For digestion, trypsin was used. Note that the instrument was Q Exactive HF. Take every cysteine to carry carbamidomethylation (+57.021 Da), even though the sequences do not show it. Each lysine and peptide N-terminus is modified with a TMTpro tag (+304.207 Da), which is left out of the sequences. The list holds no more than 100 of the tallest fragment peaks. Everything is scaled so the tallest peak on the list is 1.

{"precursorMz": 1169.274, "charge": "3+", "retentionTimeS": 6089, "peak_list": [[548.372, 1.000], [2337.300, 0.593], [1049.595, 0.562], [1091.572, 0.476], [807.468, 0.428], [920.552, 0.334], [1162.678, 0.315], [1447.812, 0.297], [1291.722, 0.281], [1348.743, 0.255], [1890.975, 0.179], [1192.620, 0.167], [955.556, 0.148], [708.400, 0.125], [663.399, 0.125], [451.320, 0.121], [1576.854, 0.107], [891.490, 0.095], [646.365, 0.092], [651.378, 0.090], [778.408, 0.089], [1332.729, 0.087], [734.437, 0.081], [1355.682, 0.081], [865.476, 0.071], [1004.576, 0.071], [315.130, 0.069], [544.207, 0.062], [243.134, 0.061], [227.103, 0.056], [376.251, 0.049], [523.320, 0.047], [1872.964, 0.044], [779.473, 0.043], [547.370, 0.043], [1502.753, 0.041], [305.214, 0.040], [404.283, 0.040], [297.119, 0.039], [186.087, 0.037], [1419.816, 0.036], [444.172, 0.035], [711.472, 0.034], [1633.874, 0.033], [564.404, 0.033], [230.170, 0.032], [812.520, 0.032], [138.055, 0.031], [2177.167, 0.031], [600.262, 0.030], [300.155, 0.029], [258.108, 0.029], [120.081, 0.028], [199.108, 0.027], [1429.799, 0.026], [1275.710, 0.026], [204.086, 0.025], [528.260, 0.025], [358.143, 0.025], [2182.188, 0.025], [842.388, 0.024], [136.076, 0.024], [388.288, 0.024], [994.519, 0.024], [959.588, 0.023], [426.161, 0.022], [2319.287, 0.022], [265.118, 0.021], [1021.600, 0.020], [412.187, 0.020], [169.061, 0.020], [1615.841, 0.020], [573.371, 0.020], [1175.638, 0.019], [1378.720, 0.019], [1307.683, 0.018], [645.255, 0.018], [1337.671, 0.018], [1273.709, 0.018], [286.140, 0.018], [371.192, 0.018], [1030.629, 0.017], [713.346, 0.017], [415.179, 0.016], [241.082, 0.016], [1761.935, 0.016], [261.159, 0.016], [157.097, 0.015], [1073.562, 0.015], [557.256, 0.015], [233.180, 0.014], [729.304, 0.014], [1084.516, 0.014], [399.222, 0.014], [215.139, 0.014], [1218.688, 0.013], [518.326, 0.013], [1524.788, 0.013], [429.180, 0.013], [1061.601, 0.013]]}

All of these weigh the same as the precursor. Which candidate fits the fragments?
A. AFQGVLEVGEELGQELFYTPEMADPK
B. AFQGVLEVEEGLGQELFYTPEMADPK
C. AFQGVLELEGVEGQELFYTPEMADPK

C fits best.

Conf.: 0.99
Peak identities: F immonium = 120.081 | Y immonium = 136.076 | internal GV = 157.097 | internal QG = 186.087 | internal TP = 199.108 | internal LE-CO = 215.139 | internal PE = 227.103 | internal LE = 243.134 | internal QE = 258.108 | internal LF = 261.159 | internal YT = 265.118 | internal EGV = 286.140 | internal EGQ-H2O = 297.119 | internal LEG = 300.155 | tag ion = 305.214 | internal EGQ = 315.130 | internal PEM = 358.143 | internal QEL = 371.192 | b1 = 376.251 | internal GVLE = 399.222 | internal FYT = 412.187 | internal EGVE = 415.179 | internal PEMA = 429.180 | internal EGQE = 444.172 | y1 = 451.320 | b2 = 523.320 | internal PEMAD = 544.207 | y2 = 548.372 | b3 = 651.378 | y3 = 663.399 | b4 = 708.400 | y4 = 734.437 | a5 = 779.473 | b5 = 807.468 | y5 = 865.476 | b6 = 920.552 | y6 = 994.519 | a7 = 1021.600 | b7 = 1049.595 | y7-H2O = 1073.562 | y7 = 1091.572 | b8 = 1162.678 | y8 = 1192.620 | b9-H2O = 1273.709 | b9 = 1291.722 | y9-H2O = 1337.671 | b10 = 1348.743 | y9 = 1355.682 | a11 = 1419.816 | b11-H2O = 1429.799 | b11 = 1447.812 | y10 = 1502.753 | b12 = 1576.854 | y11 = 1615.841 | b13 = 1633.874 | b14 = 1761.935 | b15 = 1890.975